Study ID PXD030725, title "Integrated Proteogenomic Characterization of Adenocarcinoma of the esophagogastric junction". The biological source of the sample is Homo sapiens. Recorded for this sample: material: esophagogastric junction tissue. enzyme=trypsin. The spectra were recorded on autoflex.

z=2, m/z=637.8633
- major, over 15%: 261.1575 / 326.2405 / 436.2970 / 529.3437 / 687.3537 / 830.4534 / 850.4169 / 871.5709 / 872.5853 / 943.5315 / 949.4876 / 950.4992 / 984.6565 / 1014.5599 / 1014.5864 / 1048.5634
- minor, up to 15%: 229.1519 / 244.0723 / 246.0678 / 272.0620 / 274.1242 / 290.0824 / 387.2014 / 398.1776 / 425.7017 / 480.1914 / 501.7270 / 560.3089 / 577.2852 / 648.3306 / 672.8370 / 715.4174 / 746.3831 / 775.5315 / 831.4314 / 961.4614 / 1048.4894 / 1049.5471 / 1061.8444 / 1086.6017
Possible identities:
  FLALDWAGLLR (99%)
Mods: none
Elemental formula: C62H95N15O14
Error: -4.9 ppm
Matched intensity: 22%
Backbone bonds with an ion: 5 of 10
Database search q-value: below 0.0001
Taxon: Homo sapiens
Neutral mass: 1273.712 Da
Peptide ends: one end was not made by the enzyme
Assigned peaks: {"830.4534": "y7", "529.3437": "y5", "261.1575": "b2", "943.5315": "y8", "1014.5599": "y9", "715.4174": "y6", "560.3089": "b5", "746.3831": "b6"}